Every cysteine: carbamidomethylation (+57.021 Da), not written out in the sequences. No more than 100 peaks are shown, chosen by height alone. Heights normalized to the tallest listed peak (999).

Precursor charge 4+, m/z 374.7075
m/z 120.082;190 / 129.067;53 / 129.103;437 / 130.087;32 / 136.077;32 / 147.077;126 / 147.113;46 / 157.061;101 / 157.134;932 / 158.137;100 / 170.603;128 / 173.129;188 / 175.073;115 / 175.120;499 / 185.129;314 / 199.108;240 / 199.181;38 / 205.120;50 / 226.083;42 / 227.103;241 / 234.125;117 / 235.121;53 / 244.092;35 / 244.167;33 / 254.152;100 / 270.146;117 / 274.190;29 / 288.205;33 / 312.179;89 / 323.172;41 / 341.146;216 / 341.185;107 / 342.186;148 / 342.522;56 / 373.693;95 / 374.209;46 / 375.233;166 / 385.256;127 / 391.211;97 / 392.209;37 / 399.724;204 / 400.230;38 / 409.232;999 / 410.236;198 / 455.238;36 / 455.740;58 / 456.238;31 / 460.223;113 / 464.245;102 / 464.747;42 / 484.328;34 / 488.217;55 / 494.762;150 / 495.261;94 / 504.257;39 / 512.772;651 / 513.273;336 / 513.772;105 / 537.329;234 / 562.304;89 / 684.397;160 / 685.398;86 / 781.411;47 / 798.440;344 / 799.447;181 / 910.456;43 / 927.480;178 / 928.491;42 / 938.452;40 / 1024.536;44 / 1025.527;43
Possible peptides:
1. AISSLPENFKPHR | 99%
Modifications: none
Molecular formula: C67H106N20O19
Monoisotopic mass: 1494.7943 Da
Precursor mass error: +4.4 ppm
Share of listed intensity explained: 77%
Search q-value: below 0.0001
Neutral mass: 1494.801 Da
Residues the ladder does not order: A1-I2, S3-L5
Ion assignments: imm(F) 120.082, int SS-CO 147.077, int SS-H2O 157.061, a2 157.134, a2 isotope 158.137, int SS 175.073, y1 175.120, b2 185.129, int PE-CO 199.108, y3++ 205.120, int EN-H2O 226.083, int PE 227.103, int PH 235.121, int EN 244.092, a3 244.167, b3-H2O 254.152, y2 312.179, int PEN 341.146, b4-H2O 341.185, y8+++ 342.186, y8+++ isotope 342.522, y6-NH3++ 391.211, y3-NH3 392.209, y6++ 399.724, y3 409.232, y3 isotope 410.236, y7-H2O++ 455.238, y7++ 464.245, y7++ isotope 464.747, int PENF 488.217, y8-NH3++ 504.257, y8++ 512.772, y8++ isotope 513.273, y8++ 2nd isotope 513.772, y4 537.329, y5 684.397, y5 isotope 685.398, y6-NH3 781.411, y6 798.440, y6 isotope 799.447, y7-NH3 910.456, y7 927.480, y7 isotope 928.491, y8 1024.536

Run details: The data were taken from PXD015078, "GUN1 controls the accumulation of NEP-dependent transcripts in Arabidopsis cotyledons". The analysed material came from Arabidopsis thaliana. Sample conditions: strain: Col-0; genotype: wild type; material: seedlings (cotyledons); treatment: lincomycin; time: 6 days after sowing; extract: soluble protein fraction. Proteins were subjected to digestion with trypsin. Mass spectrometer: Q Exactive.